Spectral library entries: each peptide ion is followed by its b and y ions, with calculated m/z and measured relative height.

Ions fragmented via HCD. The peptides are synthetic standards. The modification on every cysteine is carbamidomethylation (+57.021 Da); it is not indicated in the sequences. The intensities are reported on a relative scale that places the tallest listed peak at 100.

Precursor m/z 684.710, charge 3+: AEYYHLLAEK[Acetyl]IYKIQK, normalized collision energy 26
147.113: 17 (y1)
201.087: 33 (b2)
275.171: 7 (y2)
340.211: 3 (y5++)
364.150: 20 (b3)
388.255: 10 (y3)
396.753: 6 (y6++)
445.724: 2 (b7++)
481.805: 17 (y7++)
516.350: 11 (y4)
527.214: 3 (b4)
546.327: 6 (y8++)
581.845: 17 (y9++)
630.817: 20 (b10++)
638.387: 16 (y10++)
664.273: 11 (b5)
679.414: 49 (y5)
694.929: 34 (y11++)
763.459: 77 (y12++)
777.357: 14 (b6)
792.498: 31 (y6)
832.938: 3 (b13++)
844.990: 59 (y13++)
889.480: 22 (b14++)
890.441: 22 (b7)
926.522: 100 (y14++)
961.478: 16 (b8)
991.043: 7 (y15++)
1090.520: 17 (b9)
1091.646: 2 (y8)
1162.683: 6 (y9)
1260.626: 16 (b10)
1275.767: 7 (y10)
1373.710: 8 (b11)
1388.851: 2 (y11)

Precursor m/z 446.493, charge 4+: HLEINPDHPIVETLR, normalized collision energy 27
175.119: 10 (y1)
247.142: 1 (b4++)
251.150: 40 (b2)
288.203: 7 (y2)
309.184: 2 (y5++)
380.193: 60 (b3)
389.251: 28 (y3)
392.884: 19 (y10+++)
414.253: 12 (y7++)
478.733: 7 (b8++)
482.782: 22 (y8++)
493.277: 48 (b4)
518.293: 48 (y4)
527.259: 4 (b9++)
540.296: 7 (y9++)
583.801: 16 (b10++)
588.822: 100 (y10++)
607.320: 10 (b5)
617.362: 26 (y5)
633.336: 6 (b11++)
645.844: 7 (y11++)
730.446: 5 (y6)
819.400: 2 (b7)
827.499: 55 (y7)
964.557: 6 (y8)
1079.584: 2 (y9)

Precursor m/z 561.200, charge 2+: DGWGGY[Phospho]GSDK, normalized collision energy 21
147.113: 2 (y1)
173.056: 2 (b2)
359.135: 25 (b3)
406.193: 3 (y4)
416.156: 10 (b4)
475.176: 39 (y8++)
503.687: 5 (y9++)
706.244: 19 (y6)
716.208: 1 (b6)
763.266: 100 (y7)
975.288: 2 (b9)

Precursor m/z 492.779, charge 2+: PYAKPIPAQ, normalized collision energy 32
147.076: 89 (y1)
218.114: 25 (y2)
261.123: 41 (b2)
315.166: 100 (y3)
332.160: 31 (b3)
335.700: 4 (b6++)
384.226: 4 (b7++)
419.745: 5 (b8++)
428.250: 3 (y4)
460.255: 31 (b4)
525.303: 26 (y5)
557.308: 16 (b5)
653.398: 13 (y6)
670.392: 36 (b6)
724.435: 44 (y7)
838.482: 14 (b8)
887.499: 40 (y8)